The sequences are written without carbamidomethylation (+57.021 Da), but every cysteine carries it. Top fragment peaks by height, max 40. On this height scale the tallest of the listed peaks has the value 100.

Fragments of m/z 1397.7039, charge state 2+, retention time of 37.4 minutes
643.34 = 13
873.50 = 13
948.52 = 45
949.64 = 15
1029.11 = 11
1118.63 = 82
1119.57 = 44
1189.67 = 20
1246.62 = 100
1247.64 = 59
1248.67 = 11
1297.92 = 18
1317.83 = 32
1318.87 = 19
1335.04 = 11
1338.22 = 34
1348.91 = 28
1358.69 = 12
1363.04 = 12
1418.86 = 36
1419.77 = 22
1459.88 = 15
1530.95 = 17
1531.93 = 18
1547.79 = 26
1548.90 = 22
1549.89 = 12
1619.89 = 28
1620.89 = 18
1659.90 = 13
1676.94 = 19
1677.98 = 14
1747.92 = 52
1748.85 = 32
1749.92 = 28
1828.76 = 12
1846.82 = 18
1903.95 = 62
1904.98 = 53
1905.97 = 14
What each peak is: [(1118.63, "y10"), (1189.67, "y11 +A"), (1246.62, "y12 +G"), (1317.83, "y13 +A"), (1418.86, "y14 +T"), (1547.79, "y15 +E"), (1747.92, "y17 +EA"), (1903.95, "y19 +GV"), (1297.92, "y25^2+"), (1676.94, "b17"), (873.50, "b8-H2O"), (1358.69, "b13-H2O"), (1459.88, "b14-H2O"), (948.52, "y8 or b9"), (1530.95, "b15-H2O or y15-NH3"), (1846.82, "y18 or b19"), (1119.57, "y10 iso1"), (1318.87, "y13 iso1"), (1419.77, "y14 iso1"), (1677.98, "b17 iso1"), (1748.85, "y17 iso1"), (1904.98, "y19 iso1")]
First choice: SIYLDSIVGVEAETAGAGIDDSEITIR
Match confidence: fairly high
Modifications: none
Calculated mass: 2793.3920 Da
Mass error: +0.4 ppm
Bond coverage: 9 of 26
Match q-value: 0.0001
Protein match: Bacterial Pleckstrin homology domain-containing protein (B2M23_00195, A0AAC9QY25)
Location: 77-103
Observed mass: 2793.393 Da
Order taken from the database: S1-I2, Y3-V8, G9-V10, E11-A12, G18-R27

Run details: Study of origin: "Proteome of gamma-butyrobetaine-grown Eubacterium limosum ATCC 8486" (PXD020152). Sample from Eubacterium limosum. Recorded for this sample: strain: ATCC 8486; genome: CP019962.1; material: cells; treatment: gamma-butyrobetaine as growth substrate; dose: 50 mM; medium: defined anaerobic low salt medium. Protease for the digest: trypsin. The peptides were measured on Orbitrap Fusion. Expect fragment mass errors of up to 0.5 m/z.